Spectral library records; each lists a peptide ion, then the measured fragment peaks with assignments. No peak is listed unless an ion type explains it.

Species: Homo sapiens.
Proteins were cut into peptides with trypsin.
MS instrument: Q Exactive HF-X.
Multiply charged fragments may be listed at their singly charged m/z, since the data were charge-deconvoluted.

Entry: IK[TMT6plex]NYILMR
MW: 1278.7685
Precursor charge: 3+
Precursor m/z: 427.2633
104.053;6.30 <Imm-M>
112.087;6.01 <Imm-R-17>
136.076;77.54 <Imm-Y>
158.093;16.58 <y_1-17>
175.119;76.32 <y_1>
217.138;16.14 <internal-LM-28>
227.176;5.57 <b_2-18^2+>
230.171;83.84 <cleaved tag>
245.133;7.56 <internal-LM>
249.161;11.76 <internal-YI-28>
277.156;8.65 <internal-YI>
284.195;9.16 <b_3-18^2+>
289.134;28.20 <y_2-17>
306.160;24.27 <y_2>
402.218;11.26 <y_3-17>
419.245;100.00 <y_3>
471.350;29.30 <b_2>
532.329;41.60 <y_4>
568.367;55.18 <b_3-17>
585.394;32.96 <b_3>
695.393;23.03 <y_5>
720.463;63.04 <a_4>
731.431;5.21 <b_4-17>
748.458;12.29 <b_4>
ID confidence: very high